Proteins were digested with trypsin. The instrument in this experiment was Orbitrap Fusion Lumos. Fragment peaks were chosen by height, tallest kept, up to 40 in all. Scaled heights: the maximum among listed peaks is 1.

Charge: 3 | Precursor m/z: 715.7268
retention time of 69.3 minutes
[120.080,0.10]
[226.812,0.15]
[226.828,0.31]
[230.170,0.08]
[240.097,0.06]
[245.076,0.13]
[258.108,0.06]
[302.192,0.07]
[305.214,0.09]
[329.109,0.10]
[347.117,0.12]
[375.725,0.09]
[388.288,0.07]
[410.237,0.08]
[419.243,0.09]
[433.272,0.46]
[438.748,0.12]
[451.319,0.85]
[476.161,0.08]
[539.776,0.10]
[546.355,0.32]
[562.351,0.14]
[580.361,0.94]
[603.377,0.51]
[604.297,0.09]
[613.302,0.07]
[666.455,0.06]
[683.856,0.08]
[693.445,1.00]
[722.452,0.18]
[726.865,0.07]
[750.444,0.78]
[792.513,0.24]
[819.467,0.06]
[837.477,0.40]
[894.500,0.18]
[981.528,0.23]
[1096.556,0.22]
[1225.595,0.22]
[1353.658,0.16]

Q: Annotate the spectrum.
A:
y1	451.319
y2	580.361
y3	693.445
y4	792.513
b1	433.272
b2	546.355
b3	603.377
b4	750.444
b5	837.477
b6	894.500
b7	981.528
b8	1096.556
b9	1225.595
b10	1353.658
y2-H2O	562.351
b5-H2O	819.467
a4	722.452
EQ-H2O internal	240.097
DE internal	245.076
EQ internal	258.108
SGSD internal	347.117
imm(F)	120.080
intact tag	305.214

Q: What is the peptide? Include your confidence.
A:
* [+304.2071]-QLGFSGSDEQVLEK[+304.2071], almost certain

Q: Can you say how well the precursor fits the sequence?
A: Referenced to the computed m/z of 715.7276, the error is -1.2 ppm.

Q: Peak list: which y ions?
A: y1, y2, y3 and y4.

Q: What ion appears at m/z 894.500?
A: That peak, m/z 894.500, is b6: the first 6 residues (QLGFSG), charge 1+.